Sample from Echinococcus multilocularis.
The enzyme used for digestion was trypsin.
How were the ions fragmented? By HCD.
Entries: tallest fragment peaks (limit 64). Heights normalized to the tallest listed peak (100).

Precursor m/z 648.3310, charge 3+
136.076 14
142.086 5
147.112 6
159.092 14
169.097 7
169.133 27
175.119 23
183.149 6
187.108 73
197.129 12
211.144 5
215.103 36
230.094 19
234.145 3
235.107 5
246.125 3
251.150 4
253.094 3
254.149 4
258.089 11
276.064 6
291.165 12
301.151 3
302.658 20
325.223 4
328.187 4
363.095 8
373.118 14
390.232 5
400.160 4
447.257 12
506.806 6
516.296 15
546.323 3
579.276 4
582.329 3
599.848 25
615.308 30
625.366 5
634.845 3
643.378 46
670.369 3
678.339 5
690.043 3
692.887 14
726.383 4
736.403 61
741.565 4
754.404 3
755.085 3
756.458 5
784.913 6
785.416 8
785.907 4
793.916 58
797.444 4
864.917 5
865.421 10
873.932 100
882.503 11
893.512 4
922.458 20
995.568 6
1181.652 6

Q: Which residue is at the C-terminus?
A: Arginine, written R.

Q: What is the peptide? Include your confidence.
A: VPC(+57.02)DSWWLNLRPLMR (confident)

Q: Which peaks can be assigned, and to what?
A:
* 175.119 = y(1)
* 516.296 = y(4)
* 506.806 = y(8)++
* 599.848 = y(9)++
* 692.887 = y(10)++
* 736.403 = y(11)++
* 793.916 = y(12)++
* 873.932 = y(13)++
* 922.458 = y(14)++
* 615.308 = y(14)+++
* 197.129 = b(2)
* 328.187 = y(5)-NH3++
* 882.503 = y(7)-NH3
* 1181.652 = y(9)-NH3
* 784.913 = y(12)-H2O++
* 865.421 = y(13)-NH3++
* 169.133 = a(2)
* 183.149 = PL-CO internal
* 211.144 = PL internal
* 230.094 = PC(+57.02)-CO internal
* 258.089 = PC(+57.02) internal
* 276.064 = C(+57.02)D internal
* 363.095 = C(+57.02)DS internal
* 373.118 = PC(+57.02)D internal
* 159.092 = imm(W)
* 785.416 = y(12)-H2O++ iso1
Likely co-fragmented peptide: DVLPVKEQLTQALFDHIPVGVGSK [z=4] - y(1) 147.112, b(2) 215.103, y(2) 234.145, y(3) 291.165, y(4) 390.232, y(5) 447.257, y(6) 546.323, y(7) 643.378, y(8) 756.458